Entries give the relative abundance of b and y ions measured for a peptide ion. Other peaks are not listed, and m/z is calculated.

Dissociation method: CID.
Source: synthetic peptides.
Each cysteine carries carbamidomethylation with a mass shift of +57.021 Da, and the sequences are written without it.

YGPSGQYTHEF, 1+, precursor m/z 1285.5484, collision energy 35
405.177 1 b4
432.188 3 y3
462.198 1 b5
533.235 3 y4
590.257 3 b6
696.299 7 y5
753.320 5 b7
824.357 1 y6
854.368 4 b8
881.379 8 y7
968.411 3 y8
991.427 51 b9
1065.464 31 y9
1120.469 100 b10
1122.485 8 y10

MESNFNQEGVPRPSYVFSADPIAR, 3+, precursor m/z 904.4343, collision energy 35
261.090 1 b2
286.164 1 y5(2+)
321.682 1 y6(2+)
348.122 1 b3
359.240 1 y3
365.198 1 y7(2+)
456.293 17 y4
462.165 2 b4
488.267 2 y9(2+)
571.320 2 y5
609.234 3 b5
613.314 2 y11(2+)
642.357 6 y6
661.841 3 y12(2+)
695.314 5 b12(2+)
723.277 4 b6
729.389 8 y7
743.841 4 b13(2+)
787.357 5 b14(2+)
788.418 100 y14(2+)
837.952 13 y15(2+)
851.335 6 b7
866.462 22 y16(2+)
868.888 12 b15(2+)
876.457 26 y8
918.423 2 b16(2+)
930.984 10 y17(2+)
975.526 5 y9
980.378 3 b8
991.957 5 b17(2+)
995.013 8 y18(2+)
1035.473 2 b18(2+)
1037.399 2 b9
1052.035 25 y19(2+)
1070.991 2 b19(2+)
1125.569 9 y20(2+)
1128.505 12 b20(2+)
1136.468 15 b10
1138.589 2 y10
1182.590 8 y21(2+)
1226.106 24 y22(2+)
1233.521 9 b11
1233.573 9 b22(2+)
1290.628 4 y23(2+)
1322.674 5 y12
1389.622 2 b12
1573.706 1 b14
1575.828 1 y14

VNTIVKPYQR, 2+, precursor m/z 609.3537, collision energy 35
175.119 1 y1
214.119 7 b2
303.178 1 y2
315.166 18 b3
328.211 1 b6(2+)
346.198 3 y5(2+)
376.737 1 b7(2+)
428.250 13 b4
452.274 9 y7(2+)
458.269 1 b8(2+)
466.241 3 y3
502.798 46 y8(2+)
522.298 1 b9(2+)
527.319 7 b5
559.819 29 y9(2+)
563.294 100 y4
655.414 1 b6
691.389 75 y5
752.466 1 b7
790.457 93 y6
903.541 19 y7
915.530 1 b8
1004.589 12 y8
1043.588 4 b9
1118.632 1 y9

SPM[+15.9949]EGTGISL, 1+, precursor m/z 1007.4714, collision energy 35
332.127 2 b3
332.218 2 y3
389.239 1 y4
461.170 14 b4
490.287 2 y5
518.192 9 b5
547.309 6 y6
619.239 14 b6
676.261 21 b7
676.351 21 y7
789.345 100 b8
823.387 30 y8
876.377 32 b9
920.439 7 y9

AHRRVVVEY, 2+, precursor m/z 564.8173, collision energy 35
182.081 10 y1
209.103 1 b2
261.156 1 b4(2+)
311.124 3 y2
360.225 1 b6(2+)
365.204 1 b3
382.719 1 y6(2+)
409.759 4 b7(2+)
410.192 1 y3
474.280 100 b8(2+)
521.306 1 b4
529.299 1 y8(2+)
608.329 1 y5
620.374 1 b5
719.442 1 b6
764.430 2 y6
818.511 11 b7
920.531 1 y7
947.553 25 b8

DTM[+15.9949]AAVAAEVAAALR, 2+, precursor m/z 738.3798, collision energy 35
217.082 1 b2
288.203 13 y2
359.240 27 y3
364.117 3 b3
365.216 1 y7(2+)
430.277 83 y4
435.154 7 b4
436.253 1 y9(2+)
501.314 32 y5
506.192 27 b5
521.306 1 y11(2+)
556.825 1 y12(2+)
600.383 23 y6
605.260 48 b6
630.342 9 y13(2+)
676.297 35 b7
680.866 2 y14(2+)
729.425 41 y7
747.334 7 b8
800.462 56 y8
871.500 100 y9
876.377 21 b9
970.568 46 y10
975.445 29 b10
1041.605 14 y11
1046.482 73 b11
1112.642 7 y12
1117.519 32 b12
1188.557 22 b13
1259.678 1 y13
1301.641 22 b14

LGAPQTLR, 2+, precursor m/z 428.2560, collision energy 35
171.113 21 b2
175.119 3 y1
242.150 22 b3
259.158 1 y4(2+)
288.203 2 y2
307.685 100 y5(2+)
339.203 1 b4
343.203 42 y6(2+)
371.714 1 y7(2+)
389.251 6 y3
467.261 2 b5
517.309 4 y4
568.309 1 b6
614.362 72 y5
681.393 3 b7
685.399 9 y6
742.421 12 y7

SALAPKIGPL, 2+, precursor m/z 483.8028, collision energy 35
159.076 5 b2
229.155 2 y2
264.181 1 y5(2+)
272.160 37 b3
284.676 1 b6(2+)
286.176 2 y3
312.708 19 y6(2+)
343.198 54 b4
348.226 1 y7(2+)
369.729 1 b8(2+)
399.260 1 y4
404.768 34 y8(2+)
418.255 1 b9(2+)
440.250 2 b5
440.287 2 y9(2+)
527.355 1 y5
568.345 1 b6
624.408 100 y6
681.429 3 b7
695.445 37 y7
738.451 2 b8
808.529 14 y8
835.504 1 b9
879.566 1 y9

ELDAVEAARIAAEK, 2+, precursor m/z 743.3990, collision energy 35
243.134 2 b2
276.155 6 y2
347.193 18 y3
358.161 6 b3
379.730 1 y7(2+)
415.248 7 y8(2+)
418.230 13 y4
429.198 9 b4
478.246 2 b9(2+)
479.769 4 y9(2+)
528.266 6 b5
529.304 11 y10(2+)
531.314 13 y5
534.788 3 b10(2+)
564.822 90 y11(2+)
570.306 3 b11(2+)
605.825 4 b12(2+)
622.336 37 y12(2+)
657.309 7 b6
670.346 7 b13(2+)
678.878 28 y13(2+)
687.415 24 y6
728.346 8 b7
758.452 30 y7
799.383 3 b8
829.489 59 y8
955.484 20 b9
958.532 100 y9
1057.600 31 y10
1068.568 18 b10
1128.637 9 y11
1139.605 36 b11
1210.643 33 b12
1243.664 13 y12
1339.685 46 b13
1356.748 2 y13

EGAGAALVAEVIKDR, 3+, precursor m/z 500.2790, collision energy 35
175.119 1 y1
187.071 1 b2
209.624 1 y3(2+)
258.108 1 b3
266.166 1 y4(2+)
290.146 1 y2
315.700 1 y5(2+)
380.222 4 y6(2+)
386.167 1 b5
415.740 17 y7(2+)
418.241 2 y3
457.204 1 b6
465.274 49 y8(2+)
521.816 46 y9(2+)
531.325 1 y4
557.335 100 y10(2+)
570.288 1 b7
592.854 20 y11(2+)
605.346 1 b13(2+)
621.364 10 y12(2+)
630.393 1 y5
656.883 5 y13(2+)
662.859 1 b14(2+)
669.357 1 b8
685.394 1 y14(2+)
740.394 1 b9
830.473 3 y7
869.436 1 b10
968.505 1 b11
1042.625 1 y9
1081.589 1 b12